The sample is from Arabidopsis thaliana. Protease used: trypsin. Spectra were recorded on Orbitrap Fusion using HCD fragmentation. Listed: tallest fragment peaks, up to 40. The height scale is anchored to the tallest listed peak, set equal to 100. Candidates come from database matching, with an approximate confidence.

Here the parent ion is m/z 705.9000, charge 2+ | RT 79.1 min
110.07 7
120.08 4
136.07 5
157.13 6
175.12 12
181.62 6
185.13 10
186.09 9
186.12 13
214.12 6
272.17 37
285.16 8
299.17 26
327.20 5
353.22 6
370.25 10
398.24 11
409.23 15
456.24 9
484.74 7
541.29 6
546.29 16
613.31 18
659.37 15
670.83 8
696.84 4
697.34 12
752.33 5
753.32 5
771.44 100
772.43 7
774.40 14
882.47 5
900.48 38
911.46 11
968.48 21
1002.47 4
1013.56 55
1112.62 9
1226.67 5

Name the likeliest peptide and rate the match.
IANVLEPGETVLR, near certain, 99%

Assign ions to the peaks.
a2+: 157.13
y1+: 175.12
b2+: 185.13
internal AN: 186.09
internal NV-CO: 186.12
internal NV: 214.12
internal ANV: 285.16
b3+: 299.17
internal NVL: 327.20
y3-NH3+: 370.25
b4+: 398.24
y7+: 771.44
y8-H2O+: 882.47
y8+: 900.48
y9+: 1013.56
y10+: 1112.62
y11+: 1226.67

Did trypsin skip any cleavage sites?
It has none.

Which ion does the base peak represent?
The peak at m/z 771.44 belongs to y7+, i.e. the last 7 residues (PGETVLR), charge 1+.